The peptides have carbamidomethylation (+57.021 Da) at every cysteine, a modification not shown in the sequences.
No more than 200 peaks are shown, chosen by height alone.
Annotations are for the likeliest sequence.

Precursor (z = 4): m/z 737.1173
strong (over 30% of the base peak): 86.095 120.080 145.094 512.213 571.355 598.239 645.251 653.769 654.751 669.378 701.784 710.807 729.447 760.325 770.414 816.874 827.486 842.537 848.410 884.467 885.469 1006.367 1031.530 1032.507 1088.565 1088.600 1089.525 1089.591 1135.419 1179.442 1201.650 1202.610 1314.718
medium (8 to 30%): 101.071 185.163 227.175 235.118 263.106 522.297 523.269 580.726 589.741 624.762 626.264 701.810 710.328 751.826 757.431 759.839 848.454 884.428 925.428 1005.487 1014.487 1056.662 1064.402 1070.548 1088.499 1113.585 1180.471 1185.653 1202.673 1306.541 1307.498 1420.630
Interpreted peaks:
86.095 imm(L/I)
101.071 imm(Q)
120.080 imm(F)
522.297 y4
580.726 b10-H2O(2+)
645.251 b11-NH3(2+)
653.769 b11(2+)
701.784 b12-NH3(2+)
759.839 b13(2+)
770.414 y6
884.467 y7
885.469 y7 13C
1014.487 y8-NH3
1031.530 y8
1064.402 b9
1070.548 y9-H2O
1088.565 y9
1201.650 y10
1314.718 y11
Possible peptides:
1. TASDDRECENQLVLLLGFNTFDFIK (90%)
Modified residues: only the fixed ones
Theoretical neutral mass: 2944.4277 Da
Error: +4.2 ppm
Intensity explained: 36%
Backbone bonds with an ion: 10 of 24
From protein: U5 small nuclear ribonucleoprotein 200 kDa helicase (SNRNP200, O75643)
Location: 295-319
Organism: Homo sapiens
Residues whose order the peaks leave open: T1-E9, N10-Q11, L12-V13, T20-F21, D22-K25

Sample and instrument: The biological material was derived from Homo sapiens. Conditions of this sample: material: induced pluripotent stem cells; strain: 32R1-P32. For digestion, trypsin was used. Which instrument? TripleTOF 5600.